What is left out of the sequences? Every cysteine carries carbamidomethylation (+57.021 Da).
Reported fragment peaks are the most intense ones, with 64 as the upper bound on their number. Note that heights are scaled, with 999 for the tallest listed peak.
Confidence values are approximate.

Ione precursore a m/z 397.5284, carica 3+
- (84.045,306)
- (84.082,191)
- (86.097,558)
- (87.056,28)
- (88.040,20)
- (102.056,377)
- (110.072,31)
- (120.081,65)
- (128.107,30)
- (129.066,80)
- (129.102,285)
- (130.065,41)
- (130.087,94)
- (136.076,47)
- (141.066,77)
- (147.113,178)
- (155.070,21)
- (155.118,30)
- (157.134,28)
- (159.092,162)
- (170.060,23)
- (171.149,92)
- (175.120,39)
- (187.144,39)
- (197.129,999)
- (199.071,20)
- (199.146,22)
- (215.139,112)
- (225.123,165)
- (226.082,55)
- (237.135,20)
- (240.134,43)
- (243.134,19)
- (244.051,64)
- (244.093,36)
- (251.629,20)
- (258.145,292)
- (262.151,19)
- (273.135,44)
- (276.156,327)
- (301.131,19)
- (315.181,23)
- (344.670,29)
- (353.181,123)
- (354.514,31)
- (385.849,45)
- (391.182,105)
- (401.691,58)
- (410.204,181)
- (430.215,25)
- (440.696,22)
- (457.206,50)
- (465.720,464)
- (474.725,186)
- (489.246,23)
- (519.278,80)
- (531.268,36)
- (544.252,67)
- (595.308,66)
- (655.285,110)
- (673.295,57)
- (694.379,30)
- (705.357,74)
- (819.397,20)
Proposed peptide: ELENWKDEK
How sure: 99%
PTMs: none | Elemental formula: C52H79N13O19 | Precursor mass error: +1.6 ppm | Explained intensity: 68% | Bond coverage: 8 of 8 | Protein's organism: Pristionchus pacificus | Observed mass: 1189.563 Da
Explained peaks:
84.045: immonium E-H2O
84.082: immonium K-NH3
86.097: immonium L/I
87.056: immonium N
88.040: immonium D
102.056: a1
129.102: y1-H2O
130.087: y1-NH3
147.113: y1
159.092: immonium W
215.139: a2
225.123: b2-H2O
226.082: internal EN-H2O
243.134: b2
244.093: internal EN
251.629: y4-NH3++
258.145: y2-H2O
273.135: internal NW-CO
276.156: y2
301.131: internal NW
315.181: internal WK
344.670: y5-NH3++
353.181: y5++
354.514: y8+++
391.182: y3
401.691: y6-NH3++
410.204: y6++
465.720: y7-H2O++
474.725: y7++
519.278: y4
531.268: y8++
544.252: internal NWKD
705.357: y5
819.397: y6

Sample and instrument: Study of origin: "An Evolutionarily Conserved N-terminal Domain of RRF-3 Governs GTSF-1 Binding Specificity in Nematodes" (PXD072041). Species listed for the study: Caenorhabditis briggsae and Pristionchus pacificus. Conditions of this sample: material: whole animals (gravid adults); genotype: wild type; treatment: IgG control (rabbit IgG); time: adult; extract: immunoprecipitation. The proteins were cleaved with trypsin. Instrument: Q Exactive Plus, HCD.